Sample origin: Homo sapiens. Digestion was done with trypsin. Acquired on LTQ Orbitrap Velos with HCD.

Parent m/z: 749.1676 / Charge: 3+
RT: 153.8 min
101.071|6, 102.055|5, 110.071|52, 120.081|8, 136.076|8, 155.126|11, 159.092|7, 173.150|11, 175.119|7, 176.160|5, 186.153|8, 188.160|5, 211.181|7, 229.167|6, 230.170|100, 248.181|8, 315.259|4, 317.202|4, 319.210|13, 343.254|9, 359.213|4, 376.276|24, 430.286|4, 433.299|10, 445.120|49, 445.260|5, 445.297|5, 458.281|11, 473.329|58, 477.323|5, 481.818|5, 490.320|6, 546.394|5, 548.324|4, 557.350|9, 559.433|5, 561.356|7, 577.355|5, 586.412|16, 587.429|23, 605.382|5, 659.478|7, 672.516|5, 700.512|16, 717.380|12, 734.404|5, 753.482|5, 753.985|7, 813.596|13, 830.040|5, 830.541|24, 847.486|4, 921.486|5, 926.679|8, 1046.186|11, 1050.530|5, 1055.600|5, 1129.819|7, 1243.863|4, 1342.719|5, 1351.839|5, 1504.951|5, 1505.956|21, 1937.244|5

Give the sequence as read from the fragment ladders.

Taking the precursor at m/z 749.1676 with its charge of 3+, we get a neutral mass of 2244.481 Da.

Start at 19.018 (water plus a proton) and follow the y series from the C-terminus:
y1 376.276: +357.258 = K(+229.16)
y2 473.329: +97.053 = P
y3 586.412: +113.083 = L/I
MH+ - last y ion: 1659.08 = residues left unassigned

b ladder, read from the N-terminal end, beginning with a proton (1.007):
b1 587.429: +586.422 = K(+229.16) with the terminal +229.16
b2 700.512: +113.083 = L/I
b3 813.596: +113.084 = L/I
b4 926.679: +113.083 = L/I

Between the cleavages of b 926.679 and y 586.412, by the precursor mass: 733.40 = residues left unassigned

Partial sequence: [TMT6plex]-K[TMT6plex]LLL[733.40]LPK[TMT6plex]. L stands for leucine or isoleucine, which have the same mass.

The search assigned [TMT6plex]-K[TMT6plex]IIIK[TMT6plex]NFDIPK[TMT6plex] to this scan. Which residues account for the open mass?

733.40 = K[TMT6plex]NFD (calculated 733.396)
Peptide mass: 2244.474 Da (calculated).

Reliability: firm, 99%
Annotated peaks:
y1 376.276
y2 473.329
y3 586.412
y10^2 830.040
b1 587.429
b2 700.512
b3 813.596
b4 926.679
b8^2 830.541
a1 559.433
a2 672.516
internal-K[TMT6plex]NFD 734.404
F immonium 120.081
intact tag 230.170